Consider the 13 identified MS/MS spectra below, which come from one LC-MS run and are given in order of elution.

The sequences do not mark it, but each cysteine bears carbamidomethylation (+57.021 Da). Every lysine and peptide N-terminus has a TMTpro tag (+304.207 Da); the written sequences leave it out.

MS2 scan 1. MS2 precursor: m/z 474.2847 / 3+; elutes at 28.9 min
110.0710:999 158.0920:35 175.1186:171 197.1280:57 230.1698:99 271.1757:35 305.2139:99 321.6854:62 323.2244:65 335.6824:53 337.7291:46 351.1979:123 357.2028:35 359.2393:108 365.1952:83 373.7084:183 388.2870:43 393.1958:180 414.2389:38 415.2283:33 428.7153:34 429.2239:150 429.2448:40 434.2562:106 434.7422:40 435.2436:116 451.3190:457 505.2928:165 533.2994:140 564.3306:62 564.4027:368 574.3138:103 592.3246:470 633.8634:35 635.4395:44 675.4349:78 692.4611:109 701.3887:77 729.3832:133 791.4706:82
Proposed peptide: EASHQLK, probability 99%
Elemental formula: C50[13C]14H107N13[15N]4O18
Precursor mass error: -0.6 ppm
Backbone bonds with an ion: 6 of 6
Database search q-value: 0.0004
Species: Homo sapiens
Observed mass: 1419.832 Da
Assigned peaks: 110.0710 immonium H | 305.2139 tag ion | 365.1952 b(4) 2+ | 429.2239 b(5) 2+ | 434.2562 b(1) | 451.3190 y(1) | 505.2928 b(2) | 564.3306 a(3) | 564.4027 y(2) | 574.3138 b(3)-H2O | 592.3246 b(3) | 675.4349 y(3)-NH3 | 692.4611 y(3) | 701.3887 a(4) | 729.3832 b(4)

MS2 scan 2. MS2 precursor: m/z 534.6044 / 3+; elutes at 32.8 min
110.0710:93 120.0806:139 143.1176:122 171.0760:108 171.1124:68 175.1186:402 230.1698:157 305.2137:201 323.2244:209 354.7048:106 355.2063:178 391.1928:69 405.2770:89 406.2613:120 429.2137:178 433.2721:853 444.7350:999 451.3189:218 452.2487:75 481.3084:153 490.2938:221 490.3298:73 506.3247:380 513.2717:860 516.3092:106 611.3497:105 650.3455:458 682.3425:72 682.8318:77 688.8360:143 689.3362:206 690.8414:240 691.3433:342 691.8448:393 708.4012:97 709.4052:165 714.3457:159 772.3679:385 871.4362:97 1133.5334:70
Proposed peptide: M[Oxidation]FDVGGQRSER, probability 90%
Elemental formula: C60[13C]7H109N19[15N]2O22S
Precursor mass error: -2.4 ppm
Backbone bonds with an ion: 4 of 10
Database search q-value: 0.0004
Observed mass: 1600.791 Da
Assigned peaks: 120.0806 immonium F | 175.1186 y(1) | 305.2137 tag ion | 391.1928 y(3) | 444.7350 y(8) 2+ | 452.2487 b(1) | 513.2717 precursor-CH4SO 3+ | 650.3455 b(3)-CH4SO | 714.3457 b(3) | 772.3679 y(7)-NH3 | 871.4362 y(8)-NH3 | 1133.5334 y(10)-NH3

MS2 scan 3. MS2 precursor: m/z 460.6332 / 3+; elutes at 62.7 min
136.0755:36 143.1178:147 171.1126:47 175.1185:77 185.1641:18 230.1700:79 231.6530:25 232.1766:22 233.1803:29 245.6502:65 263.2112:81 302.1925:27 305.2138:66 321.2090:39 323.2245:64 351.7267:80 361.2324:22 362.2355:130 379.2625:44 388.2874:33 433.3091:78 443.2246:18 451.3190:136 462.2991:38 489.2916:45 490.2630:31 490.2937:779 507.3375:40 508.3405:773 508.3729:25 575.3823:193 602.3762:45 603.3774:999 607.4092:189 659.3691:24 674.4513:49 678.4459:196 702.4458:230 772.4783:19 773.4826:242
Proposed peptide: GQLVAVGK, probability 99%
Elemental formula: C50[13C]14H112N12[15N]4O16
Precursor mass error: -1.1 ppm
Backbone bonds with an ion: 7 of 7
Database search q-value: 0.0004
Species: Homo sapiens
Observed mass: 1378.878 Da
Assigned peaks: 143.1178 VA-CO internal | 171.1126 VA internal | 305.2138 tag ion | 362.2355 b(1) | 433.3091 y(1)-H2O | 451.3190 y(1) | 462.2991 a(2) | 490.2937 b(2) | 508.3405 y(2) | 575.3823 a(3) | 603.3774 b(3) | 607.4092 y(3) | 674.4513 a(4) | 678.4459 y(4) | 702.4458 b(4) | 773.4826 b(5)

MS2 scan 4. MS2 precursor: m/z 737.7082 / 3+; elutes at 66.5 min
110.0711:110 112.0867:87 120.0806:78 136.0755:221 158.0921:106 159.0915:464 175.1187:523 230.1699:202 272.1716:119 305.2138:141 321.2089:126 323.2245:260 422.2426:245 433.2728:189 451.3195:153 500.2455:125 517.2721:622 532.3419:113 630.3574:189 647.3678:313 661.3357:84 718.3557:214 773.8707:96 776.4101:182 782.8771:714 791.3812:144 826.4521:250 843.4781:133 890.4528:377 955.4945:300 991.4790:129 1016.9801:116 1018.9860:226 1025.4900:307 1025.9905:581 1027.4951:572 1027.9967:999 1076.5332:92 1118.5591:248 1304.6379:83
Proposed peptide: QVDENWYEGRIPGTSR, probability 99%
Elemental formula: C90[13C]7H148N26[15N]2O31
Precursor mass error: -0.6 ppm
Backbone bonds with an ion: 10 of 15
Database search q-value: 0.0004
Species: Homo sapiens
Observed mass: 2210.103 Da
Assigned peaks: 112.0867 immonium R-NH3 | 136.0755 immonium Y | 158.0921 y(1)-NH3 | 159.0915 immonium W | 175.1187 y(1) | 305.2138 tag ion | 422.2426 y(8) 2+ | 433.2728 b(1) | 500.2455 y(5)-NH3 | 517.2721 y(5) | 532.3419 b(2) | 630.3574 y(6) | 647.3678 b(3) | 661.3357 y(11) 2+ | 718.3557 y(12) 2+ | 773.8707 y(13)-H2O 2+ | 776.4101 b(4) | 782.8771 y(13) 2+ | 791.3812 b(10) 2+ | 826.4521 y(8)-NH3 | 843.4781 y(8) | 890.4528 b(5) | 955.4945 y(9)-NH3 | 1076.5332 b(6) | 1118.5591 y(10)-NH3 | 1304.6379 y(11)-NH3

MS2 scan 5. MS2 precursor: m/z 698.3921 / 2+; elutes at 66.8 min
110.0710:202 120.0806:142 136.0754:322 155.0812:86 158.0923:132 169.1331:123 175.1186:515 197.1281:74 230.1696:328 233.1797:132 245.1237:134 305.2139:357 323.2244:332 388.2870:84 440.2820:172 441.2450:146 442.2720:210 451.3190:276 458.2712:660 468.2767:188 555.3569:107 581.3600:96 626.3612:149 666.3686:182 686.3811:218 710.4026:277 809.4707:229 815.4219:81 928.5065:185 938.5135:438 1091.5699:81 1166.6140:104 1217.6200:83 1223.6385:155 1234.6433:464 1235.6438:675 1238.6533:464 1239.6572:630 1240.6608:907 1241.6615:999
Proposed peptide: YLEVEPVSR, probability 99%
Elemental formula: C57[13C]7H103N13[15N]2O19
Precursor mass error: -2.4 ppm
Backbone bonds with an ion: 6 of 8
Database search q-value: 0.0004
Species: Homo sapiens
Observed mass: 1394.770 Da
Assigned peaks: 136.0754 immonium Y | 158.0923 y(1)-NH3 | 175.1186 y(1) | 245.1237 y(2)-NH3 | 305.2139 tag ion | 440.2820 a(1) | 441.2450 y(4)-NH3 | 458.2712 y(4) | 468.2767 b(1) | 581.3600 b(2) | 686.3811 y(6) | 710.4026 b(3) | 809.4707 b(4) | 815.4219 y(7) | 928.5065 y(8) | 938.5135 b(5)

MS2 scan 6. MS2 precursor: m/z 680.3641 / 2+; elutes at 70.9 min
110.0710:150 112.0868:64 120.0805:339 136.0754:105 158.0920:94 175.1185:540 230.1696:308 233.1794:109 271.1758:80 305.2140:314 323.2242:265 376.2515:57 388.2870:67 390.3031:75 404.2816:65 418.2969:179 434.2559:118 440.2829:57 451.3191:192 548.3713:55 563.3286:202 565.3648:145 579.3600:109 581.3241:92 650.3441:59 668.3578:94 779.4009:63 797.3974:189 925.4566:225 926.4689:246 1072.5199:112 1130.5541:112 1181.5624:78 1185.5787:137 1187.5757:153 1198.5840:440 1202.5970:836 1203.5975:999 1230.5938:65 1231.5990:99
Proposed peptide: EFSEQFIR, probability 99%
Elemental formula: C56[13C]7H95N13[15N]2O18
Precursor mass error: -1.4 ppm
Backbone bonds with an ion: 7 of 7
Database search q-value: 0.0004
Species: Homo sapiens
Observed mass: 1358.714 Da
Assigned peaks: 112.0868 immonium R-NH3 | 120.0805 immonium F | 158.0920 y(1)-NH3 | 175.1185 y(1) | 271.1758 y(2)-NH3 | 305.2140 tag ion | 434.2559 b(1) | 563.3286 y(4) | 581.3241 b(2) | 650.3441 b(3)-H2O | 668.3578 b(3) | 779.4009 y(6) | 797.3974 b(4) | 925.4566 b(5) | 926.4689 y(7) | 1072.5199 b(6)

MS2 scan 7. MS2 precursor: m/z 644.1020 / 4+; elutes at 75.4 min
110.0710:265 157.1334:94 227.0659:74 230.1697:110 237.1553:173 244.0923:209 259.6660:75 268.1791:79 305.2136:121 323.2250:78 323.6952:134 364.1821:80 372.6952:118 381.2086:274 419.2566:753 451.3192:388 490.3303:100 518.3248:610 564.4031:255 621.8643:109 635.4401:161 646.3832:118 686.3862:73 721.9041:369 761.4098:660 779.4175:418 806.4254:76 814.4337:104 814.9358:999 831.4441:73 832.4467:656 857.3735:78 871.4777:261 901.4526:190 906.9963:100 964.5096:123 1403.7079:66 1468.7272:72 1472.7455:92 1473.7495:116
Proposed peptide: NVQDAIADAEQRGEHALK, probability 99%
Elemental formula: C97[13C]14H183N29[15N]4O36
Precursor mass error: -2.5 ppm
Backbone bonds with an ion: 14 of 17
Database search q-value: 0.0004
Species: Homo sapiens
Observed mass: 2572.379 Da
Assigned peaks: 110.0710 immonium H | 244.0923 QD internal | 305.2136 tag ion | 419.2566 b(1) | 451.3192 y(1) | 490.3303 a(2) | 518.3248 b(2) | 564.4031 y(2) | 621.8643 y(8) 2+ | 635.4401 y(3) | 646.3832 b(3) | 686.3862 y(9) 2+ | 721.9041 y(10) 2+ | 761.4098 b(4) | 779.4175 y(11) 2+ | 806.4254 y(12)-NH3 2+ | 814.4337 b(5)-H2O | 814.9358 y(12) 2+ | 832.4467 b(5) | 871.4777 y(13) 2+ | 901.4526 b(14) 2+ | 906.9963 y(14) 2+ | 964.5096 y(15) 2+

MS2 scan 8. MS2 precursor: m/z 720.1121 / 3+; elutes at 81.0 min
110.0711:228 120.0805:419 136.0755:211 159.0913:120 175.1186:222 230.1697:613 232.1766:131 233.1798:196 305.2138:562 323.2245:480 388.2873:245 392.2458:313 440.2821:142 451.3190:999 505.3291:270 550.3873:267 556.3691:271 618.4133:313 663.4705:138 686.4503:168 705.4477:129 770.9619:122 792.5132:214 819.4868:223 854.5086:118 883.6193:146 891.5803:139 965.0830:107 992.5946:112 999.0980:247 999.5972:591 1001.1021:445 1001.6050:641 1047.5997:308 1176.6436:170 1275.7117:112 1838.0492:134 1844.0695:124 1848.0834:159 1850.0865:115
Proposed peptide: SLLSNLDEVKK, probability 99%
Elemental formula: C78[13C]21H171N17[15N]6O28
Precursor mass error: -2.1 ppm
Backbone bonds with an ion: 9 of 10
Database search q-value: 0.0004
Species: Homo sapiens
Observed mass: 2157.314 Da
Assigned peaks: 305.2138 tag ion | 392.2458 b(1) | 451.3190 y(1) | 505.3291 b(2) | 556.3691 y(4) 2+ | 618.4133 b(3) | 705.4477 b(4) | 770.9619 y(8) 2+ | 819.4868 b(5) | 854.5086 b(10) 2+ | 883.6193 y(2) | 1047.5997 b(7) | 1176.6436 b(8) | 1275.7117 b(9)

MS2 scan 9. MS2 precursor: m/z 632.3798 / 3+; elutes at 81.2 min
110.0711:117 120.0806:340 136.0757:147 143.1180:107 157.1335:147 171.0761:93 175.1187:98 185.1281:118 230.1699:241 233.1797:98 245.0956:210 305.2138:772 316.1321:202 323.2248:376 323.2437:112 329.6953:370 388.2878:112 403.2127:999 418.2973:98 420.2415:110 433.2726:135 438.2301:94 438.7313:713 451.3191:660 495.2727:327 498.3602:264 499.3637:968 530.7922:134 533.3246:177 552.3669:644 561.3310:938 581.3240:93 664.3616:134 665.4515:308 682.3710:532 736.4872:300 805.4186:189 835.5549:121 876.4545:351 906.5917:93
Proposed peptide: QQPM[Oxidation]ALAVALTK, probability 99%
Elemental formula: C72[13C]14H149N17[15N]4O23S
Precursor mass error: -1.6 ppm
Backbone bonds with an ion: 10 of 11
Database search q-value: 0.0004
Species: Homo sapiens
Observed mass: 1894.118 Da
Assigned peaks: 305.2138 tag ion | 316.1321 PM[Oxidation]A internal | 433.2726 b(1) | 451.3191 y(1) | 552.3669 y(2) | 561.3310 b(2) | 665.4515 y(3) | 736.4872 y(4) | 805.4186 b(4) | 835.5549 y(5) | 876.4545 b(5) | 906.5917 y(6)

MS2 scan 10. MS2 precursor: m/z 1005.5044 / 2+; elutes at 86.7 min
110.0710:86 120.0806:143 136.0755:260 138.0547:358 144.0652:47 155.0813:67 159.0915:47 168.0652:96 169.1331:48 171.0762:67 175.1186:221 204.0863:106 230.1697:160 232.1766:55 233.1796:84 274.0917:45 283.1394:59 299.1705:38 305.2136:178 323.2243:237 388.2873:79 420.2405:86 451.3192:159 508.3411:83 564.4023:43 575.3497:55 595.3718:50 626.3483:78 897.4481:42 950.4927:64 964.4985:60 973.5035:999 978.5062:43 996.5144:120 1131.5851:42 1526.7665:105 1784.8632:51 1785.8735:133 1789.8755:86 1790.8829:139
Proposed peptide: DTSTSTVYM[Oxidation]ELSSLR, probability 90%
Elemental formula: C78[13C]7H141N19[15N]2O32S
Precursor mass error: -0.3 ppm
Backbone bonds with an ion: 5 of 14
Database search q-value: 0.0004
Species: Homo sapiens
Observed mass: 2008.994 Da
Assigned peaks: 136.0755 immonium Y | 175.1186 y(1) | 305.2136 tag ion | 420.2405 b(1) | 575.3497 y(5) | 897.4481 b(6) | 950.4927 y(8)-CH4SO | 973.5035 precursor-CH4SO 2+ | 978.5062 b(7)-H2O | 996.5144 b(7) | 1526.7665 y(14)-CH4SO

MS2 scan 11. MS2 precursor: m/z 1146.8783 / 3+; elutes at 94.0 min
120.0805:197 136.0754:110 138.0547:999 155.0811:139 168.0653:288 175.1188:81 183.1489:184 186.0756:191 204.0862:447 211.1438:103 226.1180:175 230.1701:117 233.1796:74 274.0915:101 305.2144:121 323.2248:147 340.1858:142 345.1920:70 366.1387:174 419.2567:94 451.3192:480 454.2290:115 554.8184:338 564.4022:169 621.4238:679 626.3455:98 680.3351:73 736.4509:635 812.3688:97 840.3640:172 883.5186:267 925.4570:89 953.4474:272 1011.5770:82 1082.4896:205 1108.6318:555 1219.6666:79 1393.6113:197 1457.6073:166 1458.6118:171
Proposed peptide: NM[Oxidation]NCIEM[Oxidation]GGNPLENSGFEPGAFDGLK, probability 99%
Elemental formula: C134[13C]14H230N34[15N]4O49S3
Precursor mass error: -1.6 ppm
Backbone bonds with an ion: 13 of 25
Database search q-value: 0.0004
Species: Homo sapiens
Observed mass: 3437.613 Da
Assigned peaks: 120.0805 immonium F | 155.0811 PG internal | 183.1489 PL-CO internal | 211.1438 PL internal | 226.1180 PGA internal | 305.2144 tag ion | 340.1858 PLE internal | 419.2567 b(1) | 451.3192 y(1) | 454.2290 NPLE internal | 554.8184 y(8) 2+ | 564.4022 y(2) | 621.4238 y(3) | 680.3351 b(3) | 736.4509 y(4) | 812.3688 a(4) | 840.3640 b(4) | 883.5186 y(5) | 925.4570 a(5) | 953.4474 b(5) | 1011.5770 y(7) | 1082.4896 b(6) | 1108.6318 y(8) | 1219.6666 y(9)-H2O | 1393.6113 b(10)-CH4SO | 1457.6073 b(10) | 1458.6118 b(10) 13C

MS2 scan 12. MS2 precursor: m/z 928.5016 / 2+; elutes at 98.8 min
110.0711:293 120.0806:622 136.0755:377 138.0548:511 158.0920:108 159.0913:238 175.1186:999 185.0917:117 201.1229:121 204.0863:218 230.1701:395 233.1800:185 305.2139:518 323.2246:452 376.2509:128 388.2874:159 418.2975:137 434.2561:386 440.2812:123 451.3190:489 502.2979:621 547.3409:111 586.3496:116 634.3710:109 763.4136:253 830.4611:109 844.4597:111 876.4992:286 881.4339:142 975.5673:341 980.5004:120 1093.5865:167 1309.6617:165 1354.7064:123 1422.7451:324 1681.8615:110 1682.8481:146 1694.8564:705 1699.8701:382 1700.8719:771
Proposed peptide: ELSELVYTDVLDR, probability 99%
Elemental formula: C76[13C]7H135N17[15N]2O28
Precursor mass error: -0.7 ppm
Backbone bonds with an ion: 8 of 12
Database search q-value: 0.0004
Species: Homo sapiens
Observed mass: 1854.989 Da
Assigned peaks: 136.0755 immonium Y | 158.0920 y(1)-NH3 | 175.1186 y(1) | 201.1229 LS internal | 305.2139 tag ion | 434.2561 b(1) | 502.2979 y(4) | 547.3409 b(2) | 634.3710 b(3) | 763.4136 b(4) | 876.4992 b(5) | 881.4339 y(7) | 975.5673 b(6) | 980.5004 y(8) | 1093.5865 y(9) | 1309.6617 y(11) | 1354.7064 b(9) | 1422.7451 y(12)

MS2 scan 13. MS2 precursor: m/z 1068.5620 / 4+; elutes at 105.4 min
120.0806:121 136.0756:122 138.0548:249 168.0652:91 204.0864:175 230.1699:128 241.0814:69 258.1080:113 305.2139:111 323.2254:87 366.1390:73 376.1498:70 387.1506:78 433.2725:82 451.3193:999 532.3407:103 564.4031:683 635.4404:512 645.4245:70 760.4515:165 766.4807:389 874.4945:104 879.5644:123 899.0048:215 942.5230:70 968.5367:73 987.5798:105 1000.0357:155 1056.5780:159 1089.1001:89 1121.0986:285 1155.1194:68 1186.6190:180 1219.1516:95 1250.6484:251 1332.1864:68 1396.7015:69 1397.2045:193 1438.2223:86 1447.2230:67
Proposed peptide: QVLDNLTM[Oxidation]EKSDLEMQYETLQEELMALK, probability 99%
Elemental formula: C167[13C]21H311N37[15N]6O61S3
Precursor mass error: -1.3 ppm
Backbone bonds with an ion: 21 of 27
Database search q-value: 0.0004
Species: Homo sapiens
Observed mass: 4270.219 Da
Assigned peaks: 136.0756 immonium Y | 258.1080 QE internal | 305.2139 tag ion | 387.1506 QEE internal | 433.2725 b(1) | 451.3193 y(1) | 532.3407 b(2) | 564.4031 y(2) | 635.4404 y(3) | 645.4245 b(3) | 760.4515 b(4) | 766.4807 y(4) | 874.4945 b(5) | 879.5644 y(5) | 899.0048 b(10) 2+ | 942.5230 b(11) 2+ | 987.5798 b(6) | 1000.0357 b(12) 2+ | 1056.5780 b(13) 2+ | 1121.0986 b(14) 2+ | 1186.6190 b(15) 2+ | 1250.6484 b(16) 2+ | 1332.1864 b(17) 2+ | 1396.7015 b(18) 2+ | 1397.2045 b(18) 2+ 13C | 1438.2223 b(19)-H2O 2+ | 1447.2230 b(19) 2+

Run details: Taxon: Homo sapiens. The peptides result from digestion with trypsin. Measured on Orbitrap Exploris 480 (HCD).